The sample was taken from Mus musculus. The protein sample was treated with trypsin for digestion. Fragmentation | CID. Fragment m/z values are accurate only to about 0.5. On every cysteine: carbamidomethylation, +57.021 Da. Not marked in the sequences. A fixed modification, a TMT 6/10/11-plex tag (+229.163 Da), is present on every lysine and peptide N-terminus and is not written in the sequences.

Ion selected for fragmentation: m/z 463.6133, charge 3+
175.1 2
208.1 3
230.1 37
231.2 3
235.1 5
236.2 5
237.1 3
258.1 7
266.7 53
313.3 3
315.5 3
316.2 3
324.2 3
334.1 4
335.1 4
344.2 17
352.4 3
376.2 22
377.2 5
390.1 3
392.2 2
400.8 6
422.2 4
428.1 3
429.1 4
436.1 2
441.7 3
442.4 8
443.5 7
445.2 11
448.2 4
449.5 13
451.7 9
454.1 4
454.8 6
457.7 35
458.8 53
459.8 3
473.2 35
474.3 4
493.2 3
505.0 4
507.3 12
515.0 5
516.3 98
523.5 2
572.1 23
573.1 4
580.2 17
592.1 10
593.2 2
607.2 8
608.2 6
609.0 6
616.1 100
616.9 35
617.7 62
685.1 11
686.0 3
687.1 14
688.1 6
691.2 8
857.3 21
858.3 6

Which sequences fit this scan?
* NEVLGDRK: 0.99

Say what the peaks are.
266.7 = y2^2, 344.2 = b1, 376.2 = y1, 377.2 = y1 M+1, 445.2 = a2, 457.7 = parent-H2O^3, 458.8 = y6^2, 473.2 = b2, 474.3 = b2 M+1, 507.3 = b7^2, 572.1 = b3, 573.1 = b3 M+1, 685.1 = b4, 686.0 = b4 M+1, 857.3 = b6, 858.3 = b6 M+1